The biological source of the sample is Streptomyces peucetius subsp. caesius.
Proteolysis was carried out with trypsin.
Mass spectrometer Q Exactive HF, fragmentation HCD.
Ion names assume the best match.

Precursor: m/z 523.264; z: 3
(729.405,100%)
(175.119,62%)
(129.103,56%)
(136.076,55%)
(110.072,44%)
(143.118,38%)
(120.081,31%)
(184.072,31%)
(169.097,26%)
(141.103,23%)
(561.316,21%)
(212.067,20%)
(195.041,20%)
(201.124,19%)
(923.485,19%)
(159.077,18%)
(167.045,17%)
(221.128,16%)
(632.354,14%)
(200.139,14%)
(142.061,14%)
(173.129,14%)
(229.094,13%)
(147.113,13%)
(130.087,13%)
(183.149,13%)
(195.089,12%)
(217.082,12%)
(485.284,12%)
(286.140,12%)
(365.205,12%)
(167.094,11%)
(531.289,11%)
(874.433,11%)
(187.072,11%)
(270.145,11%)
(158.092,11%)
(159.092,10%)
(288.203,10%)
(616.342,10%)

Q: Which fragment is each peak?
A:
- 175.119: y1
- 288.203: y2
- 561.316: y4
- 632.354: y5
- 729.405: y6
- 365.205: y6^2
- 923.485: y8
- 229.094: b2
- 158.092: y1-NH3
- 212.067: b2-NH3
- 141.103: internal PA-CO
- 167.094: internal GH-CO
- 169.097: internal PA
- 173.129: internal SL-CO
- 195.089: internal GH
- 201.124: internal SL
- 270.145: internal PAT
- 110.072: H immonium
- 120.081: F immonium
- 159.092: W immonium

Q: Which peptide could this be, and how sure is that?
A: NNPATFGHPAWSLR - confident

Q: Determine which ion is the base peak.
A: The peak at m/z 729.405 is the ion y6, which here means the last 6 residues (PAWSLR), charge 1+.

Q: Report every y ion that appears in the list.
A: y1, y2, y4, y5, y6 and y8.

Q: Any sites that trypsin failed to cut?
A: Missed cleavages: none.

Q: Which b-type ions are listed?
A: b2.